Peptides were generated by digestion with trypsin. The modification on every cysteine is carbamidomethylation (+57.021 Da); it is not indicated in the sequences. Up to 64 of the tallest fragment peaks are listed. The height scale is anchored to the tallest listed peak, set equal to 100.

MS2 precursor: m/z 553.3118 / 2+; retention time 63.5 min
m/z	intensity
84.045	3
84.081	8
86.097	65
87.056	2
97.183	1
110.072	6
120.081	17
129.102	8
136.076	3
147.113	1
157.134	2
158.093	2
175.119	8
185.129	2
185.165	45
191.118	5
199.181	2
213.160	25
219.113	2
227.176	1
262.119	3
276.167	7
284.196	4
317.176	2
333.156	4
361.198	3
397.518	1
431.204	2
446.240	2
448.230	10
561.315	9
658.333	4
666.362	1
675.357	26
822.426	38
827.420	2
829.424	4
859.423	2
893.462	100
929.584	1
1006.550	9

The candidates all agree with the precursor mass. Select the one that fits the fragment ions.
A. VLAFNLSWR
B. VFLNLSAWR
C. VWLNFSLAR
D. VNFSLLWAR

Candidate A, VLAFNLSWR. b and y ions matched: 10 for A, 3 for B, 2 for C and 2 for D.

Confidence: 99%
Marked peaks: 175.119: y1+, 361.198: y2+, 448.230: y3+, 561.315: y4+, 675.357: y5+, 822.426: y6+, 893.462: y7+, 1006.550: y8+, 213.160: b2+, 284.196: b3+, 158.093: y1-NH3+, 431.204: y3-NH3+, 658.333: y5-NH3+, 185.165: a2+, 157.134: internal LA-CO, 185.129: internal LA, 191.118: internal AF-CO, 219.113: internal AF, 262.119: internal FN, 333.156: internal AFN, 446.240: internal LAFN, 86.097: Imm-L/I, 87.056: Imm-N, 120.081: Imm-F